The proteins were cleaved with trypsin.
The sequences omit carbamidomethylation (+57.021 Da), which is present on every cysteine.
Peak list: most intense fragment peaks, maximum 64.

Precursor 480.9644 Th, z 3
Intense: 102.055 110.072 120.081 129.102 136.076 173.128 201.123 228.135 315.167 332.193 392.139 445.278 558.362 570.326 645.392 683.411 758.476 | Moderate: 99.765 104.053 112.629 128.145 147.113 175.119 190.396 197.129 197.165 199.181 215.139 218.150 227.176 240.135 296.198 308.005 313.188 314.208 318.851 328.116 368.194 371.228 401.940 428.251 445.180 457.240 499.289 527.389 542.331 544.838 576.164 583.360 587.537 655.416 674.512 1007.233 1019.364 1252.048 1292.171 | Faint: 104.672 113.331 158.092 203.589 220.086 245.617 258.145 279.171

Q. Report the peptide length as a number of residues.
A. Peptide length = 13 residues.

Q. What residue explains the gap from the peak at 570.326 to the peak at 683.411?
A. The separation is 113.085, consistent with leucine or isoleucine (L/I) at residue mass 113.084.

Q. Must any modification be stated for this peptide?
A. No modifications to list.

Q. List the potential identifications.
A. KEQALILSLLNAK 99%

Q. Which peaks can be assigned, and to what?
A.
- 102.055: Imm-E
- 129.102: y1-18
- 147.113: y1
- 199.181: int LI-28
- 201.123: y2-17
- 218.150: y2
- 227.176: int LI
- 228.135: int LN
- 240.135: b2-18
- 258.145: b2
- 296.198: int ILS-18
- 313.188: int QAL
- 314.208: int ILS
- 315.167: y3-17
- 332.193: y3
- 368.194: b3-18
- 371.228: y7-17^2+
- 428.251: y4-17
- 445.278: y4
- 457.240: b4
- 542.331: a5
- 558.362: y5
- 570.326: b5
- 645.392: y6
- 655.416: a6
- 683.411: b6
- 758.476: y7